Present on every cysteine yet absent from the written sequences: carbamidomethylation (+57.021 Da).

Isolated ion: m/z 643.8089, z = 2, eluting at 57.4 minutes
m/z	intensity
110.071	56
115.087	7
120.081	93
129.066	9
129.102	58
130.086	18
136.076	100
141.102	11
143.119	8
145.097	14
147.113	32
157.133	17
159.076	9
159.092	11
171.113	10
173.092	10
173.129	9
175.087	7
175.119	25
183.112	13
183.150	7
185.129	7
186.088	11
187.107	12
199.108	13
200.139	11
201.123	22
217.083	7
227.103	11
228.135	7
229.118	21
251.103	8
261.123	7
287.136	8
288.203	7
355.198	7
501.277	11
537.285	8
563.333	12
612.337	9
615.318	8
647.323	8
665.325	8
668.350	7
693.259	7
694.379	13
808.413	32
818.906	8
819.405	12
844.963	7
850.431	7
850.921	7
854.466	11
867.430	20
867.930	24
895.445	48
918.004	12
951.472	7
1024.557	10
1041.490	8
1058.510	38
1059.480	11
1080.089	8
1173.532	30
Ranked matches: {"LDYSNMQLFR": "90%"}
PTMs: none
Formula: C57H87N15O17S
Monoisotopic mass: 1285.6125 Da
Matched intensity: 41%
Backbone bonds with an ion: 6 of 9
Protein match: NADH dehydrogenase [ubiquinone] 1 alpha subcomplex subunit 8 (Ndufa8, Q9DCJ5)
Residues: 89-98
Protein's organism: Mus musculus
Explained peaks: imm F (120.081), imm Y (136.076), y1 (175.119), a2 (201.123), b2 (229.118), YS internal (251.103), y4 (563.333), y6 (808.413), y7 (895.445), y8-NH3 (1041.490), y8 (1058.510), y9 (1173.532)

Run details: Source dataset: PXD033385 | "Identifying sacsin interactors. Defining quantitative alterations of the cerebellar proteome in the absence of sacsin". The study covers Homo sapiens and Mus musculus. Sample conditions: strain: C57BL/6; material: cerebellum; genotype: Sacs knockout; extract: whole tissue lysate (8 M urea); method: Orbitrap Exploris 480. Proteins were digested with trypsin. Fragmentation by HCD.